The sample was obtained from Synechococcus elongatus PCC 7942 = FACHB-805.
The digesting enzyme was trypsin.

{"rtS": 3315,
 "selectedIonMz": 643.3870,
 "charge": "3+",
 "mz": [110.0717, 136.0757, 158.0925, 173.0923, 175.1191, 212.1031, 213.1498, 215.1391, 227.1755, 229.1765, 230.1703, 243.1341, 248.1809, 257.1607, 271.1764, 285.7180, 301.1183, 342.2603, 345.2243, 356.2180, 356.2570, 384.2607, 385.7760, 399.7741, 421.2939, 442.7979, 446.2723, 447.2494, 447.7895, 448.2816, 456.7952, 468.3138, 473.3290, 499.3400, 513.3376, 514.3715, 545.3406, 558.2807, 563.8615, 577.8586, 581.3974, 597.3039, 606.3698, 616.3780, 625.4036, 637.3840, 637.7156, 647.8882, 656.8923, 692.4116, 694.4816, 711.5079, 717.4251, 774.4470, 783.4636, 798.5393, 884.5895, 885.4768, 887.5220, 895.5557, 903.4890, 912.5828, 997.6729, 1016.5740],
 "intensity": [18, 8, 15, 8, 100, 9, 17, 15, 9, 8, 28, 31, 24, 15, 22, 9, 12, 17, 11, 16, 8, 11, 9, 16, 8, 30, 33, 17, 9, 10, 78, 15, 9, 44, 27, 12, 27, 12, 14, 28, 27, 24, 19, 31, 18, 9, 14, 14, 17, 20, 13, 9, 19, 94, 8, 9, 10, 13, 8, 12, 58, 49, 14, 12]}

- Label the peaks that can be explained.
  175.1191 y1+; 774.4470 y8+; 456.7952 b6++; 903.4890 y9+; 912.5828 b6+; 446.2723 y4+; 616.3780 y6+; 243.1341 LE internal; 230.1703 tag ion; 577.8586 b8++; 581.3974 b3-NH3+; 545.3406 y5+; 513.3376 b7++; 692.4116 b11++; 717.4251 y7+; 606.3698 b9++; 656.8923 b10++; 399.7741 b5++; 158.0925 y1-NH3+; 215.1391 LE-CO internal; 468.3138 b2-NH3+; 257.1607 y2-NH3+; 647.8882 b10-H2O++; 637.7156 p-NH3+++; 694.4816 b4-NH3+; 885.4768 y9-H2O+; 895.5557 b6-NH3+; 1016.5740 y10+; 345.2243 y3+; 884.5895 a6+; 448.2816 b6-NH3++; 798.5393 b5+; 711.5079 b4+; 447.7895 b6-H2O++; 227.1755 LL internal; 637.3840 p-H2O+++; 173.0923 TA internal; 783.4636 b13-H2O++; 356.2570 b4++

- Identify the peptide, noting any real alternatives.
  {"[+229.1629]-RVLLSNLEGTAVTAVR": "99%"}

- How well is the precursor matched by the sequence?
  The calculated m/z comes out at 643.3879, for an error of -1.3 ppm.

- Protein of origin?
  DNA-directed RNA polymerase subunit alpha (rpoA, Q31L30), residues 41 to 56.

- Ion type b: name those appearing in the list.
  b4, b5, b6, b7, b8, b9, b10 and b11.